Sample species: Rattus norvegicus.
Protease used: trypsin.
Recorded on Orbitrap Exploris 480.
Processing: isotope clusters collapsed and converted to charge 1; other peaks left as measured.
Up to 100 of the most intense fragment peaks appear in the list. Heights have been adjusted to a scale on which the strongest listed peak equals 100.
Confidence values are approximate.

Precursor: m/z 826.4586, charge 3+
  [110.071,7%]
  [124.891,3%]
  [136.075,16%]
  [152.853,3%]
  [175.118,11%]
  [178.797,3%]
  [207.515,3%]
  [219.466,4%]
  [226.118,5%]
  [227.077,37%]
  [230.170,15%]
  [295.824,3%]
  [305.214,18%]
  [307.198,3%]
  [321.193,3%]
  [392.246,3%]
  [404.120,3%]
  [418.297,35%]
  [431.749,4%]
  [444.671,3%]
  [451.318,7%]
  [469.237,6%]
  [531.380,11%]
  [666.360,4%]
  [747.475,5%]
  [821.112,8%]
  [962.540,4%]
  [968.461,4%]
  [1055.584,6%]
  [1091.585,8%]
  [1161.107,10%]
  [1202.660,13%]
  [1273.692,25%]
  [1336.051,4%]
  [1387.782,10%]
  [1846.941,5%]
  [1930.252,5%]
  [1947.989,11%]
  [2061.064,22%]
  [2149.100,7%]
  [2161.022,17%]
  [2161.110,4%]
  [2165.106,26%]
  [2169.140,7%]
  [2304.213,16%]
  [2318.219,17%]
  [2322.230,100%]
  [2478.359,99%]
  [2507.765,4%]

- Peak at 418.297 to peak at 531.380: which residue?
  gap=113.083; residue=leucine or isoleucine (L/I); residue mass=113.084

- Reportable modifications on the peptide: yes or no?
  Yes, modified as follows: a TMTpro tag on the N-terminus and a TMTpro tag on K15.

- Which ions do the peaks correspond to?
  {"y1": 175.118, "y6": 1055.584, "y7": 1202.660, "y8": 1273.692, "b1": 418.297, "b2": 531.380, "b6": 962.540, "b7": 1091.585, "imm(Y)": 136.075, "cleaved tag": 305.214}

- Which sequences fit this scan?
  1. [+304.2071]-LITNSEEIAFYNGNK[+304.2071]R, 0.99